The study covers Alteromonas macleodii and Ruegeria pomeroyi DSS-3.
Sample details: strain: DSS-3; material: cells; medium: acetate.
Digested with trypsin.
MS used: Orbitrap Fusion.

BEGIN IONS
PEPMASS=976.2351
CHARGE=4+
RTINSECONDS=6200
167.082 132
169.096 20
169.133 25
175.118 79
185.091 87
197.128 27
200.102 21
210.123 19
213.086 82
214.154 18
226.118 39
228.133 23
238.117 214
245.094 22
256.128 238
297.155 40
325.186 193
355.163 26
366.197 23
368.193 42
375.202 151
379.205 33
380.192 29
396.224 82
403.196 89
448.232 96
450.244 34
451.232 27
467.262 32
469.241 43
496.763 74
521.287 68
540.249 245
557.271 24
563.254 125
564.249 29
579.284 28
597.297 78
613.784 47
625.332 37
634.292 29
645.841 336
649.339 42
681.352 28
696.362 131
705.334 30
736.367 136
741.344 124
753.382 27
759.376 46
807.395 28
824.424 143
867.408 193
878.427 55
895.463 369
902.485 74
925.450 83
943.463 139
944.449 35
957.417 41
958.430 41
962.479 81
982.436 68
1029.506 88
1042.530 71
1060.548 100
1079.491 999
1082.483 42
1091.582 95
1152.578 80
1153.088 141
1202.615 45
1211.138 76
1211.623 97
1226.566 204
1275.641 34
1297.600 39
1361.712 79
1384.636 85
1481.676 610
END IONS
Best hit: APQATQVQAPVQAAPEQHAPVTTVPSAFPDMSQAAGFR, probability 98%
PTMs: none; Formula: C171H265N49O54S; Intensity explained: 78%; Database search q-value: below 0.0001; Protein match: DNA translocase FtsK (SPO3416, Q5LMZ6); Position in protein: 373-410; Measured neutral mass: 3900.911 Da; Residues whose order the peaks leave open: A1-P2, P10-V11, Q12-A14, P15-A19, P20-V21, T22-V24, G36-F37
Peak identities: 175.118 y1; 379.205 y3; 450.244 y4; 521.287 y5; 649.339 y6; 736.367 y7; 867.408 y8; 982.436 y9; 1079.491 y10; 540.249 y10(2+); 1226.566 y11; 613.784 y11(2+); 1297.600 y12; 1384.636 y13; 1481.676 y14; 741.344 y14(2+); 1202.615 y35(3+); 169.096 b2; 297.155 b3; 368.193 b4; 469.241 b5; 597.297 b6; 696.362 b7; 824.424 b8; 895.463 b9; 1091.582 b11; 1361.712 b14; 962.479 b19(2+); 1060.548 b21(2+); 1211.138 b24(2+); 451.232 b5-H2O; 579.284 b6-H2O; 807.395 b8-NH3; 878.427 b9-NH3; 1152.578 b23-H2O(2+); 1153.088 b23-NH3(2+); 167.082 internal PS-H2O; 169.133 internal PV-CO; 185.091 internal PS; 197.128 internal PV; 200.102 internal QA; 213.086 internal PD; 226.118 internal PQ; 228.133 internal QV; 238.117 internal PSA-H2O; 256.128 internal PSA; 325.186 internal PVQ; 396.224 internal VQAP; 403.196 internal PSAF; 467.262 internal PVQAA; 563.254 internal PEQHA; 625.332 internal PQATQV